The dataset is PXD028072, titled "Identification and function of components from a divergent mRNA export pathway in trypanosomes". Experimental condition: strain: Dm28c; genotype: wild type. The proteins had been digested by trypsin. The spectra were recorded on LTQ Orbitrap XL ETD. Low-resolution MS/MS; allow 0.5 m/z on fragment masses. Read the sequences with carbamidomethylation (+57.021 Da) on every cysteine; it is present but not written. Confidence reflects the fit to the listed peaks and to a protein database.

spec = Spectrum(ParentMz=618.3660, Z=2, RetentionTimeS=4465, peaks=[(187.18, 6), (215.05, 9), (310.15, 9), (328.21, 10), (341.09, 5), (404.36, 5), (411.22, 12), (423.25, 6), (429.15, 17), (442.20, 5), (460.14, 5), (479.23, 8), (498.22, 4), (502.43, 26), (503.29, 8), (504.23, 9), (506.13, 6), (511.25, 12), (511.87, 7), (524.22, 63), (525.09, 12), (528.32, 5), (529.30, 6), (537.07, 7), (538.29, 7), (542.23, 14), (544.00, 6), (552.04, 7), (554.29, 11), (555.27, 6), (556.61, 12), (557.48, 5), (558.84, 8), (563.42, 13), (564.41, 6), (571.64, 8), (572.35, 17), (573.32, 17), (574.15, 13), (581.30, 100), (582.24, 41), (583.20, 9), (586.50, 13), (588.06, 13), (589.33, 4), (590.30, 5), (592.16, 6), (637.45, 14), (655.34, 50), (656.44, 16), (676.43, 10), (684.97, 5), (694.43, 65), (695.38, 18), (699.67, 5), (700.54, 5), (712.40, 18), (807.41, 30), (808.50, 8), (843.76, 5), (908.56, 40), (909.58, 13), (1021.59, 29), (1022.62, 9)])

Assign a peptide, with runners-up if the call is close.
{"DVLTLLGTIYK": "99%"}

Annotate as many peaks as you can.
- 187.18: a2
- 215.05: b2
- 310.15: y2 or b3-H2O
- 328.21: b3
- 404.36: y7++
- 411.22: b4-H2O
- 423.25: y3
- 429.15: b4
- 502.43: y9-H2O++
- 511.25: y9++
- 524.22: y4
- 525.09: y4 13C
- 542.23: b5
- 581.30: y5
- 582.24: y5 13C
- 655.34: b6
- 656.44: b6 13C
- 694.43: y6
- 695.38: y6 13C
- 712.40: b7
- 807.41: y7
- 808.50: y7 13C
- 908.56: y8
- 909.58: y8 13C
- 1021.59: y9
- 1022.62: y9 13C